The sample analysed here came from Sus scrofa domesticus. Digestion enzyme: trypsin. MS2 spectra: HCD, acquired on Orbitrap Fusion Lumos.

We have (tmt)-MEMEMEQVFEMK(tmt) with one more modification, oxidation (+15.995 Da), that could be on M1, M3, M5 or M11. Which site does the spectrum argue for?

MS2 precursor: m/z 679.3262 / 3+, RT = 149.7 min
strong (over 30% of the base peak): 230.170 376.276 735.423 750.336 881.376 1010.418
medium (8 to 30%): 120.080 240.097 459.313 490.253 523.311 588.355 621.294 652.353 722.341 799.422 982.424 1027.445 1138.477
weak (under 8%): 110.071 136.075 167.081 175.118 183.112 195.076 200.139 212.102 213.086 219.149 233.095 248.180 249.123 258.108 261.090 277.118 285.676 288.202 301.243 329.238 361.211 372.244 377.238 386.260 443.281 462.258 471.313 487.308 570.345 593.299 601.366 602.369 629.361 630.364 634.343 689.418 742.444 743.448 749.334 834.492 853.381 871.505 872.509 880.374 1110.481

M11 fits b5+ at 881.376, b6+ at 1010.418 and b7+ at 1138.477; the alternative, M5, fails to. ion(s): b4+ at 750.336, b5+ at 881.376 and b6+ at 1010.418 | fits: M11 | does not fit: M3. Ion(s) b4+ at 750.336, b5+ at 881.376 and b6+ at 1010.418: match for M11, no match for M1. M11 bears the modification, and the peptide is (tmt)-MEMEMEQVFEM(ox)K(tmt).

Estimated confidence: 0.99
Annotation:
120.080 immonium F
230.170 tag ion
233.095 EM-CO internal
240.097 EQ-H2O internal
249.123 FE-CO internal
258.108 EQ internal
261.090 EM internal
277.118 FE internal
361.211 b1+
376.276 y1+
459.313 y2-CH4SO+
462.258 a2+
490.253 b2+
523.311 y2+
588.355 y3-CH4SO+
593.299 a3+
621.294 b3+
634.343 y3-H2O+
652.353 y3+
722.341 a4+
735.423 y4-CH4SO+
750.336 b4+
799.422 y4+
834.492 y5-CH4SO+
853.381 a5+
881.376 b5+
982.424 a6+
1010.418 b6+
1110.481 a7+
1138.477 b7+